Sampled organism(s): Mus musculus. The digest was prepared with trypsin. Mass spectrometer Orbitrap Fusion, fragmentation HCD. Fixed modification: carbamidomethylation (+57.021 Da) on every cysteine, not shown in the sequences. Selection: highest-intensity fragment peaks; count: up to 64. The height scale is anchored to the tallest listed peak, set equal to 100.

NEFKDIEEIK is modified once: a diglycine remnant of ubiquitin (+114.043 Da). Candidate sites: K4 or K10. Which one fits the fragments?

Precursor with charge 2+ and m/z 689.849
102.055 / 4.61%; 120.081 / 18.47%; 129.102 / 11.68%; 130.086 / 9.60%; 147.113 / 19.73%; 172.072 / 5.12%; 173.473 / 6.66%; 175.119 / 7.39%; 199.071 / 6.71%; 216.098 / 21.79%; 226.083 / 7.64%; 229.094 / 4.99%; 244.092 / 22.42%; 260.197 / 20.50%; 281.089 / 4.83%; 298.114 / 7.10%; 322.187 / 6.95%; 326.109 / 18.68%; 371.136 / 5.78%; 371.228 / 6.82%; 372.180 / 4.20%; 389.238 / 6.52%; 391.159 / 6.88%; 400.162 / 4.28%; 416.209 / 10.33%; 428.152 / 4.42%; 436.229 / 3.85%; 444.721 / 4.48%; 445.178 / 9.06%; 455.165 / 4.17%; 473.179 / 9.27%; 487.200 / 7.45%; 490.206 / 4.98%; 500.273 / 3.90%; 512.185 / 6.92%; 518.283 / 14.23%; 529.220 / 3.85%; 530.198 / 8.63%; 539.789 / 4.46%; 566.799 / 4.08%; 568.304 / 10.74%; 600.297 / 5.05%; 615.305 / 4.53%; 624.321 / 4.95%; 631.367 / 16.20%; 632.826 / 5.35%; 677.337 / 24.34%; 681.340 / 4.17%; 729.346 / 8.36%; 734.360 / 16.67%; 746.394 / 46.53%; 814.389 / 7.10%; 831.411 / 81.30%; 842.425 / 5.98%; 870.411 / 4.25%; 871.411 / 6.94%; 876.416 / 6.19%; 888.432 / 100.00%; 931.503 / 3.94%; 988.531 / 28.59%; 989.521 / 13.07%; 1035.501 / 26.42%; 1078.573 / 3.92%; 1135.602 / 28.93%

With the modification at K4, the peptide reads NEFK(+114.04)DIEEIK. A fit to y1 at 147.113, y2 at 260.197 and y6 at 746.394 is obtained with K4 and not with K10.

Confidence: 99%
Peak labels: y6 = 746.39, y8 = 1135.60, y7 = 988.53, b2 = 244.09, a2 = 216.10, y2 = 260.20, y1 = 147.11, immonium F = 120.08, y5 = 631.37, y4 = 518.28, y1-H2O = 129.10, y8²⁺ = 568.30, y1-NH3 = 130.09, b2-H2O = 226.08, int. DIEE = 487.20, b3 = 391.16, y3-H2O = 371.23, y3 = 389.24, y9²⁺ = 632.83, int. K(+114.04)DIE = 600.30, immonium E = 102.06, int. IEE = 372.18, parent-NH3²⁺ = 681.34, y4-H2O = 500.27
Probable second peptide in the scan: GGGGNFGPGPGSNFR (2+, m/z 689.32): b3 = 172.07, y1 = 175.12, b4 = 229.09, y2 = 322.19, y3 = 436.23, b6 = 490.21, y6 = 677.34, y7 = 734.36, y8 = 831.41, y9 = 888.43, y10 = 1035.50